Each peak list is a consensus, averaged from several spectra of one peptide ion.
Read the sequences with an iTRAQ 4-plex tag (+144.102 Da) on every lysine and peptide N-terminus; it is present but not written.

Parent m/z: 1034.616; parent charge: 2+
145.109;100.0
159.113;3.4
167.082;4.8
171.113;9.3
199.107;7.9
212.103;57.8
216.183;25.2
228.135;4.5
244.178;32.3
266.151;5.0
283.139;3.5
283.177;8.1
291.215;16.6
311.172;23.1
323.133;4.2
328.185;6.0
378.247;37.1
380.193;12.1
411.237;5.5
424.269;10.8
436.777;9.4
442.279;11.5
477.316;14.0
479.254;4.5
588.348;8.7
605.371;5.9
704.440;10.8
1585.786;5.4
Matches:
  VPTPNVSVVDLVVQVSK (highly likely, 90%)
Modified residues: only the fixed ones | Molecular formula: C88[13C]6H162N22[15N]2O27 | Cleavages seen: 7 of 16
Assigned peaks: y1 291.215, y2 378.247, y3 477.316, y4 605.371, y5 704.440, b1 244.178, b3 442.279, y4-17 588.348, b3-18 424.269, a1 216.183, int(PNV) 311.172, int(VDL) 328.185, cleaved tag 145.109

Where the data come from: Sample origin: Arabidopsis thaliana. Which fragmentation method? HCD.